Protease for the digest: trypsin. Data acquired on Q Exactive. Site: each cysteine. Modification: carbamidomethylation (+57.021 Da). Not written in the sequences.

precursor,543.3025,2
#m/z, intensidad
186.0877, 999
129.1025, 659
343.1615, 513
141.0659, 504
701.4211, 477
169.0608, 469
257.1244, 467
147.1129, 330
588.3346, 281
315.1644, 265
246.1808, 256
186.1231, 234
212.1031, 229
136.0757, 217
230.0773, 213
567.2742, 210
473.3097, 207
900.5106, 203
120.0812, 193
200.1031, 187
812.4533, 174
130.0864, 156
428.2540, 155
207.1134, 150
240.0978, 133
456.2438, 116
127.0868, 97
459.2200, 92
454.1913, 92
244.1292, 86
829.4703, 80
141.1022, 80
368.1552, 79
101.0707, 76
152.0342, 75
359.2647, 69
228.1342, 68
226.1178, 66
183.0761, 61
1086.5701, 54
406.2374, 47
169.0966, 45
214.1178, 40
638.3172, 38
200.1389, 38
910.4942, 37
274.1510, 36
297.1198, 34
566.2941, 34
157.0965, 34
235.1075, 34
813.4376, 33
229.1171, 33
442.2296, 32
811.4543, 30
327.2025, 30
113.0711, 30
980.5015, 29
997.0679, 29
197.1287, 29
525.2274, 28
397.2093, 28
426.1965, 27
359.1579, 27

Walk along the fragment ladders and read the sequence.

The precursor sits at m/z 543.3025 with charge 2+, so the neutral mass is 1084.590 Da.

y ions: C-terminus first, starting mass water plus a proton (19.018):
y1 147.1129: +128.0951 = K
y2 246.1808: +99.0679 = V
y3 359.2647: +113.0839 = L/I
y4 473.3097: +114.0450 = N
y5 588.3346: +115.0249 = D
y6 701.4211: +113.0865 = L/I
y7 829.4703: +128.0492 = Q
y8 900.5106: +71.0403 = A
Delta mass, final y ion to intact peptide (MH+): 185.09 = a gap, perhaps A + N, or G + Q

b ladder (N-terminus first), start = proton (1.007):
b2 186.0877: +185.0804 = a gap, perhaps A + N, or G + Q
b3 257.1244: +71.0367 = A

Result: {185.0804}AQLDNLVK, incomplete where a mass is shown. Mass does not tell L from I, so L stands for either.

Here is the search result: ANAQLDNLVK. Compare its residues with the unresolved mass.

Gap 185.0804 -> AN (185.080)
Calculated mass 1084.588 Da; observed 1084.590 Da.

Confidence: high, 99%
Matched peaks:
| m/z | ion |
|---|---|
| 101.07 | Imm-Q |
| 129.10 | y1-H2O |
| 130.09 | y1-NH3 |
| 147.11 | y1 |
| 169.06 | b2-NH3 |
| 186.09 | b2 |
| 200.10 | int(AQ) |
| 200.14 | int(NL-CO) |
| 228.13 | int(NL) |
| 229.12 | int(LD) |
| 230.08 | int(DN) |
| 240.10 | b3-NH3 |
| 246.18 | y2 |
| 257.12 | b3 |
| 327.20 | int(NLV) |
| 343.16 | int(LDN) |
| 359.26 | y3 |
| 368.16 | b4-NH3 |
| 406.24 | y7-H2O 2+ |
| 442.23 | int(DNLV) |
| 456.24 | int(LDNL) |
| 473.31 | y4 |
| 588.33 | y5 |
| 701.42 | y6 |
| 812.45 | y7-NH3 |
| 829.47 | y7 |
| 900.51 | y8 |